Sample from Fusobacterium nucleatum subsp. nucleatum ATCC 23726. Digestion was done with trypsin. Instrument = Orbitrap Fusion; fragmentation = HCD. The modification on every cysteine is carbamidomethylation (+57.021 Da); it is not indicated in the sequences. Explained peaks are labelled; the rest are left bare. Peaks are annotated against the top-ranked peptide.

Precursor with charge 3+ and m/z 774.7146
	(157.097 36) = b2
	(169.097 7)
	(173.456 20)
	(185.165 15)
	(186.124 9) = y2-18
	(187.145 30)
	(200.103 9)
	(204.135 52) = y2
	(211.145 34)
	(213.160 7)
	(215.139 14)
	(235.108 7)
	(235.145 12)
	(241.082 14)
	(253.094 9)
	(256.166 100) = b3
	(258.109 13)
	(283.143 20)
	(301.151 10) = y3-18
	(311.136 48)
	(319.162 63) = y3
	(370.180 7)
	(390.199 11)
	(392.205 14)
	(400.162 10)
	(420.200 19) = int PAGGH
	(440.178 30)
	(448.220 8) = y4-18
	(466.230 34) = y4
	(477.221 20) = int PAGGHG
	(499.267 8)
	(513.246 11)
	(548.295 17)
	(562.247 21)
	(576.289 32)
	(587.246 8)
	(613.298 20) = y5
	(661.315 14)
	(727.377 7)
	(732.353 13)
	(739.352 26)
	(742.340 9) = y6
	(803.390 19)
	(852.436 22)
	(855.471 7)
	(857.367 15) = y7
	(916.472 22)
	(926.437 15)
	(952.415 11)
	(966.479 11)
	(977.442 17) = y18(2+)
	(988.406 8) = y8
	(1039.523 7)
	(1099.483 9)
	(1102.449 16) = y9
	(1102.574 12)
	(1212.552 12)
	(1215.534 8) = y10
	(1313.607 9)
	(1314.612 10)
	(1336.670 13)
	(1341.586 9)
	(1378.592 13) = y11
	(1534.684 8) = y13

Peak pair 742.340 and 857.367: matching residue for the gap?
Measured gap 115.027 versus residue mass 115.027: a match to aspartate (D).

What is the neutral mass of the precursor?
The neutral mass is 2321.122 Da, from (m/z − 1.00728) × 3.

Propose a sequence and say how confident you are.
GVVLPAGGHGVYINMDEFFDGK [firm, 99%]

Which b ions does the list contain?
b2 and b3.

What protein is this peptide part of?
Beta-eliminating lyase (tnaA, D5RF17), residues 417 to 438.

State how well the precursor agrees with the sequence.
Compared with the calculated m/z (774.7123), the error amounts to +3.0 ppm.

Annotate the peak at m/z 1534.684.
That peak, m/z 1534.684, is y13: the last 13 residues (GVYINMDEFFDGK), charge 1+.